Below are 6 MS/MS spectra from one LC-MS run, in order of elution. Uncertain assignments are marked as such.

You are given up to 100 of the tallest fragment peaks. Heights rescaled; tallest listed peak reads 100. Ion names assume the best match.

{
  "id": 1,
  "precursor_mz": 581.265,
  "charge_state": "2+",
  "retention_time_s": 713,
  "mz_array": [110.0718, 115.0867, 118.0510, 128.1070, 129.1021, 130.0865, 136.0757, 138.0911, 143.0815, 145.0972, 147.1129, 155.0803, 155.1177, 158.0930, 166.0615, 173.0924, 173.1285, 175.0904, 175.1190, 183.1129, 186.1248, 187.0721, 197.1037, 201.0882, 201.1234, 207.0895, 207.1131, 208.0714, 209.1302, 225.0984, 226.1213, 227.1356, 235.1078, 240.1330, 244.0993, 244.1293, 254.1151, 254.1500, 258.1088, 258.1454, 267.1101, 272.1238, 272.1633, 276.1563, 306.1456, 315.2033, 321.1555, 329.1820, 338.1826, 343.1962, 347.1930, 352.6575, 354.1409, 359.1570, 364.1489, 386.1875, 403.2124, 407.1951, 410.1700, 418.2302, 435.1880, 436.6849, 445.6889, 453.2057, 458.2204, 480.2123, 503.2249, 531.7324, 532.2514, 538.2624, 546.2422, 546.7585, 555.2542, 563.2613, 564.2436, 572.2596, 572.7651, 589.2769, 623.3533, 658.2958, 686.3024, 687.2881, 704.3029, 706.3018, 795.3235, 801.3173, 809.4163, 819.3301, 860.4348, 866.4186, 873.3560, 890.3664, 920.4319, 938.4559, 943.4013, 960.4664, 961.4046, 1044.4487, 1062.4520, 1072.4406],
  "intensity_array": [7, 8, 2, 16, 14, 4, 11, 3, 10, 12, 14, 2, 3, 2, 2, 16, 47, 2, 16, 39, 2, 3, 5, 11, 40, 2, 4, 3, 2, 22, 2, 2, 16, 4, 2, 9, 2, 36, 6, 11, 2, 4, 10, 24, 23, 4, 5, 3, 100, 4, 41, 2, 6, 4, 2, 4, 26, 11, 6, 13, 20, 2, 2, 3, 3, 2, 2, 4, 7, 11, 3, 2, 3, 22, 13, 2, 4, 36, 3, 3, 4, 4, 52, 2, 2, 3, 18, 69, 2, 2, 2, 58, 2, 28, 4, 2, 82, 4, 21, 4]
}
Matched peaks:
m/z 175.1190: y1 +R
m/z 403.2124: y3 +PM
m/z 532.2514: y4 +E
m/z 589.2769: y5 +G
m/z 704.3029: y6 +N[Deamidated]
m/z 352.6575: y6(2+)
m/z 819.3301: y7 +D
m/z 410.1700: y7(2+)
m/z 890.3664: y8 +A
m/z 445.6889: y8(2+)
m/z 961.4046: y9 +A
m/z 1062.4520: y10 +T
m/z 531.7324: y10(2+)
m/z 201.1234: b2 +VT
m/z 272.1633: b3 +A
m/z 343.1962: b4 +A
m/z 458.2204: b5 +D
m/z 158.0930: y1-17
m/z 386.1875: y3-17
m/z 801.3173: y7-18
m/z 436.6849: y8-18(2+)
m/z 943.4013: y9-18
m/z 1044.4487: y10-18
m/z 183.1129: b2-18
m/z 254.1500: b3-18
m/z 173.1285: a2
m/z 315.2033: a4
m/z 572.2596: parent-18(2+)
m/z 115.0867: internal AA-28
m/z 143.0815: internal AA
m/z 145.0972: internal TA-28
m/z 155.0803: internal TA-18
m/z 173.0924: internal TA
m/z 187.0721: internal AD
m/z 244.1293: internal TAA
m/z 258.1088: internal AAD
m/z 359.1570: internal TAAD
Assignment: VTAADN[Deamidated]GEPMR
Reliability: 0.99
Species: Mus musculus
Order taken from the database: P9-M10

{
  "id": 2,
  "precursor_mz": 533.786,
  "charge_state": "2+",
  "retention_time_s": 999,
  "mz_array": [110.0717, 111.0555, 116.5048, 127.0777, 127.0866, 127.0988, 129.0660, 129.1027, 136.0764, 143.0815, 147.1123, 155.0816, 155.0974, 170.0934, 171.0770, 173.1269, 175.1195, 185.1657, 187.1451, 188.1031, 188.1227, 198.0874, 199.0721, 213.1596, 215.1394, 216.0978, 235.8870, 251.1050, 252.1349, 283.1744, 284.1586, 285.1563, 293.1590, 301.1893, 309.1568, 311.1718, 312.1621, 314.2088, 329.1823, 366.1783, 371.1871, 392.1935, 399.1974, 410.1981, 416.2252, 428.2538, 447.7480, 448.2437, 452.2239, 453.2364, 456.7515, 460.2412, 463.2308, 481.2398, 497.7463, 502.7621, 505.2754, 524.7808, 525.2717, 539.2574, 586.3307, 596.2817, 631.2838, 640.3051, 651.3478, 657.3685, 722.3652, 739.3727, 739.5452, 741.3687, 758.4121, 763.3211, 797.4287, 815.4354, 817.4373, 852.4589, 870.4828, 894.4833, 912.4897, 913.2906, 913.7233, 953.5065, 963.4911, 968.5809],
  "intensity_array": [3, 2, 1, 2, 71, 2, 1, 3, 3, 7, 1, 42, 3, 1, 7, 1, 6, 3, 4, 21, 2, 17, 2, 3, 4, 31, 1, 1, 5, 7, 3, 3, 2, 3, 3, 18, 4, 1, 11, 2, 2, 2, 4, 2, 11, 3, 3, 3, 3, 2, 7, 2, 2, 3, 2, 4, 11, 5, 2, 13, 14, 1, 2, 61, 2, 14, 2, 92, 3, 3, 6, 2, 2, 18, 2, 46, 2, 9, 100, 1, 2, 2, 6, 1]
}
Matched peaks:
m/z 175.1195: y1 +R
m/z 416.2252: y4 +P[Oxidation]GA
m/z 586.3307: y6 +GI
m/z 657.3685: y7 +A
m/z 329.1823: y7(2+)
m/z 758.4121: y8 +T
m/z 815.4354: y9 +G
m/z 912.4897: y10 +P
m/z 456.7515: y10(2+)
m/z 505.2754: y11(2+) +P
m/z 155.0816: b2 +GP
m/z 252.1349: b3 +P
m/z 309.1568: b4 +G
m/z 410.1981: b5 +T
m/z 481.2398: b6 +A
m/z 651.3478: b8 +GI
m/z 399.1974: y4-17
m/z 285.1563: y6-17(2+)
m/z 797.4287: y9-18
m/z 894.4833: y10-18
m/z 447.7480: y10-18(2+)
m/z 392.1935: b5-18
m/z 463.2308: b6-18
m/z 127.0866: a2
m/z 524.7808: parent-18(2+)
m/z 525.2717: parent-17(2+)
m/z 129.0660: internal AG
m/z 143.0815: internal P[Oxidation]G-28
m/z 171.0770: internal P[Oxidation]G
m/z 284.1586: internal GIP[Oxidation]
Assignment: GPPGTAGIP[Oxidation]GAR
Reliability: 0.70

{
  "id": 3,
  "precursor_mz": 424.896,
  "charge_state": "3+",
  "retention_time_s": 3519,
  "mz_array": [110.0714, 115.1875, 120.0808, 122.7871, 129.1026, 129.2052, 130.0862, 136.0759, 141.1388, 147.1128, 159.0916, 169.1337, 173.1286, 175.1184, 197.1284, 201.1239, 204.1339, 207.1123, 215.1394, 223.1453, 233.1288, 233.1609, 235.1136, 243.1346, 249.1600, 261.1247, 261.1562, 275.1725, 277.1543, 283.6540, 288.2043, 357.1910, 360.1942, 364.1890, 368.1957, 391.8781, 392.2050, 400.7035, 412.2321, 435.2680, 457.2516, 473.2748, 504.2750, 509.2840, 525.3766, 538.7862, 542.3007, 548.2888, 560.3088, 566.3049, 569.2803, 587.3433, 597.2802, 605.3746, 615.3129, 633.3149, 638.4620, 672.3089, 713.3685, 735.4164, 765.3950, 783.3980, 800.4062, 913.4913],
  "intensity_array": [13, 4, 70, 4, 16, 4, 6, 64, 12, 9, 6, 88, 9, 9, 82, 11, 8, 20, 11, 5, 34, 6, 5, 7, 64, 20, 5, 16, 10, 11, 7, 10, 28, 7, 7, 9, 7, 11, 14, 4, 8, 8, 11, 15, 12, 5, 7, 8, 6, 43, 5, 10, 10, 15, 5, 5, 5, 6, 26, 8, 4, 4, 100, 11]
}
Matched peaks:
m/z 147.1128: y1 +K
m/z 204.1339: y2 +G
m/z 275.1725: y3 +A
m/z 412.2321: y4 +H
m/z 509.2840: y5 +P
m/z 566.3049: y6 +G
m/z 283.6540: y6(2+)
m/z 713.3685: y7 +F
m/z 357.1910: y7(2+)
m/z 800.4062: y8 +S
m/z 400.7035: y8(2+)
m/z 913.4913: y9 +I
m/z 457.2516: y9(2+)
m/z 538.7862: y10(2+) +Y
m/z 197.1284: b2 +[Delta:H(2)C(2)]-VA
m/z 360.1942: b3 +Y
m/z 473.2748: b4 +I
m/z 560.3088: b5 +S
m/z 129.1026: y1-18
m/z 130.0862: y1-17
m/z 542.3007: b5-18
m/z 169.1337: a2
m/z 173.1286: internal IS-28
m/z 201.1239: internal IS
m/z 249.1600: internal YI-28
m/z 277.1543: internal YI
m/z 364.1890: internal YIS
m/z 110.0714: H immonium
m/z 120.0808: F immonium
m/z 136.0759: Y immonium
Assignment: [Delta:H(2)C(2)]-VAYISFGPHAGK
Reliability: 0.85
Order taken from the database: V1-A2

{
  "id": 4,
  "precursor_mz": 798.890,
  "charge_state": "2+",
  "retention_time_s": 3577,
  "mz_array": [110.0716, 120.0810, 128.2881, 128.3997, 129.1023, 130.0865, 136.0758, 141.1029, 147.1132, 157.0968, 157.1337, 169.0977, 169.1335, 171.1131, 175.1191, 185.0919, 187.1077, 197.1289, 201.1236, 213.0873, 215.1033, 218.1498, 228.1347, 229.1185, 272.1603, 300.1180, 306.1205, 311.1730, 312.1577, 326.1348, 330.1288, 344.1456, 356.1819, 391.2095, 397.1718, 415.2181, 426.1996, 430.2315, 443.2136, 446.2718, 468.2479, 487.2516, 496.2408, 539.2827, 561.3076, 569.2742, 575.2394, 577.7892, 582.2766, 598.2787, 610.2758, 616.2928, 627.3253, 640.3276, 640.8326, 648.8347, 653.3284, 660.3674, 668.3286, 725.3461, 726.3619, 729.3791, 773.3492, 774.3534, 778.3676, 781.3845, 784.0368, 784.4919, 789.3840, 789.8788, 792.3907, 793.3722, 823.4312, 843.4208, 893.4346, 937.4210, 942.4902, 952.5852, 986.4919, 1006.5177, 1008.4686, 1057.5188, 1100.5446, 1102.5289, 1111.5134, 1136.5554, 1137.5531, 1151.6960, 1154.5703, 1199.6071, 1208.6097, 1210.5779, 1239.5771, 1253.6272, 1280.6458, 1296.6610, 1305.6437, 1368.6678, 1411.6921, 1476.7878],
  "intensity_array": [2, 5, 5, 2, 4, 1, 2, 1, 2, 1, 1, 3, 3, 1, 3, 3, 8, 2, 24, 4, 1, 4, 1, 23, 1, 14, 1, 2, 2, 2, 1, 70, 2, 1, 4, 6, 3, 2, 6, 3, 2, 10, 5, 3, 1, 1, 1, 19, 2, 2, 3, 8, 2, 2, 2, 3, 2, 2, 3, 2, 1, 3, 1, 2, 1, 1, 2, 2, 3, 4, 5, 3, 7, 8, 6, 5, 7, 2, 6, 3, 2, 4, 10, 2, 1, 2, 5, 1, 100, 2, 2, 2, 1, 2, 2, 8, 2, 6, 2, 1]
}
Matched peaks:
m/z 147.1132: y1 +K
m/z 218.1498: y2 +A
m/z 792.3907: y7
m/z 893.4346: y8 +T
m/z 1006.5177: y9 +I
m/z 1137.5531: y10 +M
m/z 569.2742: y10(2+)
m/z 1208.6097: y11 +A
m/z 1305.6437: y12 +P
m/z 653.3284: y12(2+)
m/z 1136.5554: b11
m/z 129.1023: y1-18
m/z 130.0865: y1-17
m/z 201.1236: y2-17
m/z 789.8788: parent-18(2+)
m/z 120.0810: F immonium
m/z 136.0758: Y immonium
Assignment: GSFPAMITPAYQN[Deamidated]AK
Reliability: 0.80

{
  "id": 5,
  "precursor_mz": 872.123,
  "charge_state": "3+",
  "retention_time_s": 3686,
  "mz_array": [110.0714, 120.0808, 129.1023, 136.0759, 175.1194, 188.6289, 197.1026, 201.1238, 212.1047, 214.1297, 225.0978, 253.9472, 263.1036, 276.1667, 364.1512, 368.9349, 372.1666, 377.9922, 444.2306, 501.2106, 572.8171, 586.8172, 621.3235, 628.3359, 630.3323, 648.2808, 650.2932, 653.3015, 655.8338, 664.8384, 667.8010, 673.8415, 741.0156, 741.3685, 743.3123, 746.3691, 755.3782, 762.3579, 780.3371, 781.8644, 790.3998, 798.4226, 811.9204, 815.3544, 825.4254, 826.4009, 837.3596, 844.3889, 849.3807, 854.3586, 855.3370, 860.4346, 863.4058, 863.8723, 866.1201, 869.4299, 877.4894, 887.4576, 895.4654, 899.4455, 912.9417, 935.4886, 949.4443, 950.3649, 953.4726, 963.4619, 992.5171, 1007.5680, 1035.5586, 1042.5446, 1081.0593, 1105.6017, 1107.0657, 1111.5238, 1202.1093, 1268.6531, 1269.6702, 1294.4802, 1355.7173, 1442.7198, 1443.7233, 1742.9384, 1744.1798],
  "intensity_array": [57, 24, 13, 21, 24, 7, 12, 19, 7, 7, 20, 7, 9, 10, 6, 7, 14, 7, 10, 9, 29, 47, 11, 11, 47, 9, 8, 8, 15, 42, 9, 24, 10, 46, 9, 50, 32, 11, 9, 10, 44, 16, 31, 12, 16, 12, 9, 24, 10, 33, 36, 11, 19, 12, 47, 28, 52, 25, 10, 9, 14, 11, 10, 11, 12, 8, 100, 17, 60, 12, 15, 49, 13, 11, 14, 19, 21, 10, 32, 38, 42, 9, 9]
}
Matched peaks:
m/z 175.1194: y1 +R
m/z 877.4894: y7
m/z 992.5171: y8 +N[Deamidated]
m/z 1105.6017: y9 +L
m/z 1268.6531: y10 +Y
m/z 1355.7173: y11 +S
m/z 1442.7198: y12 +S
m/z 790.3998: y13(2+) +H
m/z 895.4654: y15(2+) +PL
m/z 214.1297: b2 +GR
m/z 825.4254: b8
m/z 1035.5586: b10 +PL
m/z 586.8172: b11(2+) +H
m/z 630.3323: b12(2+) +S
m/z 673.8415: b13(2+) +S
m/z 755.3782: b14(2+) +Y
m/z 811.9204: b15(2+) +L
m/z 869.4299: b16(2+) +N[Deamidated]
m/z 912.9417: b17(2+) +S
m/z 197.1026: b2-17
m/z 212.1047: b4-17(2+)
m/z 621.3235: b12-18(2+)
m/z 664.8384: b13-18(2+)
m/z 746.3691: b14-18(2+)
m/z 860.4346: b16-18(2+)
m/z 953.4726: b18-18(2+)
m/z 1007.5680: a10
m/z 866.1201: parent-18(3+)
m/z 225.0978: internal HS
m/z 110.0714: H immonium
m/z 120.0808: F immonium
m/z 136.0759: Y immonium
m/z 1443.7233: y12 isotope
Assignment: GRPEQLGSPLHSSYLN[Deamidated]SVFQLQR
Reliability: 0.99
Species: Mus musculus
Order taken from the database: G1-R2, P3-S8, P9-L10, V18-Q22

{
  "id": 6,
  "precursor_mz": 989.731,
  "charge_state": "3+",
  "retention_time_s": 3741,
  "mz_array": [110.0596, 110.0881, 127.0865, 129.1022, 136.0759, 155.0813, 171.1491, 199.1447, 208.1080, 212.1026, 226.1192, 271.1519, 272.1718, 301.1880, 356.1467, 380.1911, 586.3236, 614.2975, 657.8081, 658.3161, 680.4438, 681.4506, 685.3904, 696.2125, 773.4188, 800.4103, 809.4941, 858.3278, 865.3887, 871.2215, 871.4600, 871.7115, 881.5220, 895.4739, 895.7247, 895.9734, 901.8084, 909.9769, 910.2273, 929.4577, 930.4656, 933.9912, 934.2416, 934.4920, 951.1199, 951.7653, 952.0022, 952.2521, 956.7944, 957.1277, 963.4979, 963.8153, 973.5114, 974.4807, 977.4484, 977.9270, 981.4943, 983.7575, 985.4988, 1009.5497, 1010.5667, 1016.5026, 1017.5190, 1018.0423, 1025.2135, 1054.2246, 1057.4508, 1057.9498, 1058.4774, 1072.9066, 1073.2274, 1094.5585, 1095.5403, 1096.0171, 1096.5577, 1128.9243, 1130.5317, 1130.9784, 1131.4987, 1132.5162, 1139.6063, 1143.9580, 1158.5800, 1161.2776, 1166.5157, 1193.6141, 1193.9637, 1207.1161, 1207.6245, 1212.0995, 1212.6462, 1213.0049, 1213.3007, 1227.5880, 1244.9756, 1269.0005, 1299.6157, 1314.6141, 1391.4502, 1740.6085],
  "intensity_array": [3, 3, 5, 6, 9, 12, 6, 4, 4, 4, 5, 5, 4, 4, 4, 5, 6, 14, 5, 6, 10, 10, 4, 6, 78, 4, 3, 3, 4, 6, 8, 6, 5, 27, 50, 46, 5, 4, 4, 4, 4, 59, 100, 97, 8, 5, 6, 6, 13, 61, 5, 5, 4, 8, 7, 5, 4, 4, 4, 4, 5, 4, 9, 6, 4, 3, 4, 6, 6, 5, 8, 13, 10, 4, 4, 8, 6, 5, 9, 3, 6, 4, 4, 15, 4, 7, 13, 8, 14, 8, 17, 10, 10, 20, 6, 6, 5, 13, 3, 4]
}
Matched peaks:
m/z 301.1880: y3 +GPK
m/z 586.3236: y6 +GVE
m/z 685.3904: y7 +V
m/z 800.4103: y8 +D
m/z 929.4577: y9 +E
m/z 1016.5026: y10 +S
m/z 1130.5317: y11 +N
m/z 1227.5880: y12 +P
m/z 614.2975: y12(2+)
m/z 1314.6141: y13 +S
m/z 657.8081: y13(2+)
m/z 977.4484: y18(2+)
m/z 1057.4508: y19(2+) +C[Carbamidomethyl]
m/z 1130.9784: y20(2+) +F
m/z 1166.5157: y21(2+) +A
m/z 1391.4502: b11
m/z 1740.6085: b14 +YVS
m/z 129.1022: y1-18
m/z 136.0759: Y immonium
m/z 930.4656: y9 isotope
m/z 1057.9498: y19(2+) isotope
Assignment: EGEC[Carbamidomethyl]C[Carbamidomethyl]AFC[Carbamidomethyl]PEEYVSPNSEDVGVEGPK with a sodium ion in place of a proton (+21.982 Da); the site is not settled
Reliability: 0.40

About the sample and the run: Species sampled: Mus musculus. Sample details: material: primary myoblasts; genotype: floxed control (Tnf flox); time: 2 days differentiation; extract: nuclear protein fraction. Enzyme used for proteolysis: trypsin. The instrument was Orbitrap Exploris 480, and the fragmentation method was HCD.